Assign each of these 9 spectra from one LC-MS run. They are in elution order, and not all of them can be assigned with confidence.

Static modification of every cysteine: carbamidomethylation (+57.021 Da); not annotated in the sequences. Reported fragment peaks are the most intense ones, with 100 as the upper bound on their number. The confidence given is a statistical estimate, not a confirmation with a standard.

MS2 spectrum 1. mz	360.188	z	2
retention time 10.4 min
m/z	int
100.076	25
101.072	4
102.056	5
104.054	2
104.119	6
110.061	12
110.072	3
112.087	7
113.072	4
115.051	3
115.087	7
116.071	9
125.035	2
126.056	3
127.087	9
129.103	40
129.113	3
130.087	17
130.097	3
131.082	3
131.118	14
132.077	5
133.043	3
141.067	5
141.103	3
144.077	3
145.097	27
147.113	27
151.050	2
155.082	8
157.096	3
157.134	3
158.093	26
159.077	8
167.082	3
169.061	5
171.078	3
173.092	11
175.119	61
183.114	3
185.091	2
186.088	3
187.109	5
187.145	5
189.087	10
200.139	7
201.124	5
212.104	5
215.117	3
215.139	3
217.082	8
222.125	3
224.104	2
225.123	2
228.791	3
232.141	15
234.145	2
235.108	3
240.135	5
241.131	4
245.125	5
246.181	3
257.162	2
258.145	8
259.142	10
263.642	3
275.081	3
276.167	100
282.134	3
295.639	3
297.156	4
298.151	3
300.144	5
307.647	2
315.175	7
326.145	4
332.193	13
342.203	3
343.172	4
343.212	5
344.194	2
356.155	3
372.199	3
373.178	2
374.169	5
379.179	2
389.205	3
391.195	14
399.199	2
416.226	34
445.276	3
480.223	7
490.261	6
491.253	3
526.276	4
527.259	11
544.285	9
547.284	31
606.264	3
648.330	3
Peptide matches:
#1 ATGVDTR	fairly high, 95%
Fragment ions: 112.087 immonium R-NH3, 129.113 immonium R, 145.097 a2, 155.082 b2-H2O, 158.093 y1-NH3, 173.092 b2, 175.119 y1, 212.104 b3-H2O, 240.135 int(TGV-H2O), 258.145 int(TGV), 259.142 y2-NH3, 276.167 y2, 374.169 y3-NH3, 391.195 y3, 490.261 y4, 547.284 y5, 648.330 y6

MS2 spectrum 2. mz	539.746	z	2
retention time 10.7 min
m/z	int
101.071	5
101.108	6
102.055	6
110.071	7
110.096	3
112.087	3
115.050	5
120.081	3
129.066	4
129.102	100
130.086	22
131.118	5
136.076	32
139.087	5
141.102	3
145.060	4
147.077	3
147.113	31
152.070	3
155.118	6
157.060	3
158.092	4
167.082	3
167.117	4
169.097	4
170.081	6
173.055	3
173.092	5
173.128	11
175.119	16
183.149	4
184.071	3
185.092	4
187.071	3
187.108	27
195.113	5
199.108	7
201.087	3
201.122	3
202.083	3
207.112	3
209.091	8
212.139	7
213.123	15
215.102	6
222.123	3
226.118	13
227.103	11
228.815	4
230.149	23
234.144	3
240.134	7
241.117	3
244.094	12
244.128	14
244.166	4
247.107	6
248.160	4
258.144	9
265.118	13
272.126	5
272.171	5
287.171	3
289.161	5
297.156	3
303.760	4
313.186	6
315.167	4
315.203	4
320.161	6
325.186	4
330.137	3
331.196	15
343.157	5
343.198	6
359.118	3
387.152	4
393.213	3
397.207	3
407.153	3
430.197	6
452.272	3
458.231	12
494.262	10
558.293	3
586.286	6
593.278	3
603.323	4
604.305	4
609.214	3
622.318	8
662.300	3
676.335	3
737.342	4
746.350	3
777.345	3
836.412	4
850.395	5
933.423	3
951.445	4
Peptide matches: none found

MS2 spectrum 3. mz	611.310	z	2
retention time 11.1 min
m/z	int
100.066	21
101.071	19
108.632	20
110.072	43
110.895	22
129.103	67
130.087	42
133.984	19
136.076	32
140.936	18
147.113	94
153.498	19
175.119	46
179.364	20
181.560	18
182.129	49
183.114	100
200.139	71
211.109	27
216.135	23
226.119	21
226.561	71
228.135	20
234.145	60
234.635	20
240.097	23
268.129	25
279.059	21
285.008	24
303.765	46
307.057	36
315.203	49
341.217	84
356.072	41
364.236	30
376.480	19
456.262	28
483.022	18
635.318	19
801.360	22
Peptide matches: no reliable match

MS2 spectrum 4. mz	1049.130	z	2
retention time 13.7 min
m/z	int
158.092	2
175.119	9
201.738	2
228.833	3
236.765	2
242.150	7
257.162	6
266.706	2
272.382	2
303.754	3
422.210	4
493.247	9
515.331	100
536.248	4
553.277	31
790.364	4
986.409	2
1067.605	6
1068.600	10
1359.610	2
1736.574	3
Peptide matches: no peptide assigned

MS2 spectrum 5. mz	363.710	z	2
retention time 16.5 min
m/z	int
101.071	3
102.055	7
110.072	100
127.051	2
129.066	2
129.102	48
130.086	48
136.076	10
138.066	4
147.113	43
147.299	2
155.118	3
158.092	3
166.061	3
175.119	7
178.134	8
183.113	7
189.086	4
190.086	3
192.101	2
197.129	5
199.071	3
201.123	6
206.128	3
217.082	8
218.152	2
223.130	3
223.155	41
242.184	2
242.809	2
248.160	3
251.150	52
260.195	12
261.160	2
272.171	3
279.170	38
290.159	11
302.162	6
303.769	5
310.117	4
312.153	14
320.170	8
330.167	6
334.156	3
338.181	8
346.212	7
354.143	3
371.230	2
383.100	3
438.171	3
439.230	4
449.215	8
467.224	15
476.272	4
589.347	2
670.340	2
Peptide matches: not identified

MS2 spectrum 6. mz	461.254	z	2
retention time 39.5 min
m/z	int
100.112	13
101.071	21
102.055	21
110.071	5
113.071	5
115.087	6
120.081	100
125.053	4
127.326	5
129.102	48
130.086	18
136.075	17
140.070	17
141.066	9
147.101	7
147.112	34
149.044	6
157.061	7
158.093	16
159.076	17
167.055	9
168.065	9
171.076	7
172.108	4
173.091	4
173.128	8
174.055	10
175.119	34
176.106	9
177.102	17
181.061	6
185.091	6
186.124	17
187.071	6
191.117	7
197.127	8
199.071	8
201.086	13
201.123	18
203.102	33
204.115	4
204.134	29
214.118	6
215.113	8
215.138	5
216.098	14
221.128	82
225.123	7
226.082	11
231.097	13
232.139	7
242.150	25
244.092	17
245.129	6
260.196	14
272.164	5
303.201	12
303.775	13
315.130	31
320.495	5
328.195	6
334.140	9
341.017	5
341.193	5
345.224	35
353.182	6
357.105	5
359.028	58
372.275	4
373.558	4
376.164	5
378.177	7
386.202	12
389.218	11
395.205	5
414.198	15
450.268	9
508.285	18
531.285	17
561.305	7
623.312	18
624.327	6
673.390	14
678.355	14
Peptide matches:
#1 TELQFVGK	medium, 80%
Fragment ions: 101.071 immonium Q, 102.055 immonium E, 120.081 immonium F, 129.102 y1-H2O, 130.086 y1-NH3, 147.112 y1, 186.124 y2-H2O, 203.102 a2, 204.134 y2, 231.097 b2, 303.201 y3, 389.218 int(LQF), 450.268 y4, 561.305 y5-NH3

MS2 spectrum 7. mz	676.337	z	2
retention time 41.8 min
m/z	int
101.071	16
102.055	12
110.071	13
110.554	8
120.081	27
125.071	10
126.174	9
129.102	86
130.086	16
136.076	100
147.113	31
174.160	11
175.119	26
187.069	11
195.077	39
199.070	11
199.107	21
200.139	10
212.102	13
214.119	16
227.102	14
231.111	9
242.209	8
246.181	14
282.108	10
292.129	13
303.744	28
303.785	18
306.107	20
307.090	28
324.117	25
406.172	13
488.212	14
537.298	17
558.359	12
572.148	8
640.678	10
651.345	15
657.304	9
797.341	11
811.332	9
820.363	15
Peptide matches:
#1 NPEFNVNYQVK	fairly high, 90%
Fragment ions: 101.071 immonium Q, 102.055 immonium E, 120.081 immonium F, 129.102 y1-H2O, 130.086 y1-NH3, 136.076 immonium Y, 147.113 y1, 195.077 b2-NH3, 212.102 b2, 246.181 y2, 324.117 b3-NH3, 406.172 int(NYQ), 488.212 b4, 537.298 y4, 651.345 y5

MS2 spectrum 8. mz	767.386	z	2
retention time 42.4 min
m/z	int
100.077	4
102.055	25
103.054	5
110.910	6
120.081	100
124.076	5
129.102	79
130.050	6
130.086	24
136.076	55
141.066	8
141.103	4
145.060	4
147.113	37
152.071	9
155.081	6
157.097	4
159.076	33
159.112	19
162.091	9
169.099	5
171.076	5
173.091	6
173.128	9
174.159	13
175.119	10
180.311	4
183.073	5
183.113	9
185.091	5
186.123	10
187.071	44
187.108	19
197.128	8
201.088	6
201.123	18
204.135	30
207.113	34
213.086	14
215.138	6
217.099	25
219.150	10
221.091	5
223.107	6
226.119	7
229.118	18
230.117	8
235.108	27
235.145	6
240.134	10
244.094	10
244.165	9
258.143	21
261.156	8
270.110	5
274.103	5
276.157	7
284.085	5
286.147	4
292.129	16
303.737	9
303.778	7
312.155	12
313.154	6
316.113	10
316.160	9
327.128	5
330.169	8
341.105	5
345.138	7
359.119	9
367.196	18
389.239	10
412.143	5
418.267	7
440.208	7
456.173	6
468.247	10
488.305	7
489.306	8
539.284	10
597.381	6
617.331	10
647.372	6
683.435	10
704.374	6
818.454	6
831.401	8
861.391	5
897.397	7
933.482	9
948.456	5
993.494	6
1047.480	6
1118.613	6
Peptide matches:
#1 DAETGKDLSEVLEK	fairly high, 90%
Fragment ions: 102.055 immonium E, 129.102 y1-H2O, 130.086 y1-NH3, 147.113 y1, 159.076 a2, 187.071 b2, 258.143 y2-H2O, 276.157 y2, 316.113 b3, 389.239 y3, 456.173 b5-H2O, 488.305 y4, 704.374 y6

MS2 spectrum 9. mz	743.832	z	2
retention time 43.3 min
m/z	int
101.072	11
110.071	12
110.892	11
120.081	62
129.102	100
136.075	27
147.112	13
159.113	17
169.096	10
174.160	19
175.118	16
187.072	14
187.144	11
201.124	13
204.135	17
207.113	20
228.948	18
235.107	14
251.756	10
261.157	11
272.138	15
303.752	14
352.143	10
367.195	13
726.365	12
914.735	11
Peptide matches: unassigned

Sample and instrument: Sample organism: Drosophila melanogaster. The study asks how Drosophila Neuroligin 2 (DNlg2) controls F-actin assembly at the neuromuscular junction. Mass spectrometry was used to find DNlg2-interacting proteins. One experiment used GFP-Trap pull-down of EGFP-tagged DNlg2 against a GFP-only control. The other used GST pull-downs of the extracellular and intracellular DNlg2 fragments incubated with adult fly head lysate. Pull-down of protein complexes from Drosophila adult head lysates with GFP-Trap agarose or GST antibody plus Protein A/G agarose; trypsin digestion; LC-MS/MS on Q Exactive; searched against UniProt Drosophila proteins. The proteins were cleaved with trypsin. Peptides were fragmented with HCD and the spectra were recorded on Q Exactive.